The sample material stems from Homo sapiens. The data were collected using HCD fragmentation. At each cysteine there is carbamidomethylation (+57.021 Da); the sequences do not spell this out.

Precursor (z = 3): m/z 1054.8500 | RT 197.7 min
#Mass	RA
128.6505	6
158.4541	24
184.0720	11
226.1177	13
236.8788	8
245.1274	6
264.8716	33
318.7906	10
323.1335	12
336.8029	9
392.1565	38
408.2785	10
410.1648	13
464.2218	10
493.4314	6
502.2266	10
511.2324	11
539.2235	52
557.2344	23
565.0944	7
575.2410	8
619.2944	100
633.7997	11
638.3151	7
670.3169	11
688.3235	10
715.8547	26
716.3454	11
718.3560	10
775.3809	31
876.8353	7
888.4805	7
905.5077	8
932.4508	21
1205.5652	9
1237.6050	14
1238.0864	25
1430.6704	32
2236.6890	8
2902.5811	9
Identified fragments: {"619.29": "y6+", "718.36": "y7+", "775.38": "y8+", "888.48": "y9+", "715.85": "y14++", "1237.61": "y24++", "575.24": "b5+", "688.32": "b6+", "932.45": "b8+", "323.13": "b3-H2O+", "410.16": "b4-H2O+", "557.23": "b5-H2O+", "670.32": "b6-H2O+", "226.12": "internal PQ", "245.13": "internal PF", "464.22": "internal PSAAH", "502.23": "internal PFEQ"}
Assignment: EPNSFLPFPFEQLGGAPQSETLGVPSAAHH selected as M+1 - good
PTMs: none; Molecular formula: C144H209N37O44; Calculated mass: 3160.5254 Da; Intensity explained: 48%; Bonds covered: 8 of 29; Protein: mRNA-decapping enzyme 1A (DCP1A, Q9NPI6); Protein positions: 253-282; Precursor neutral mass: 3161.528 Da (M+1 peak); Order not shown by the fragments: E1-F5, P7-F8, P9-A16, P17-T21, P25-H30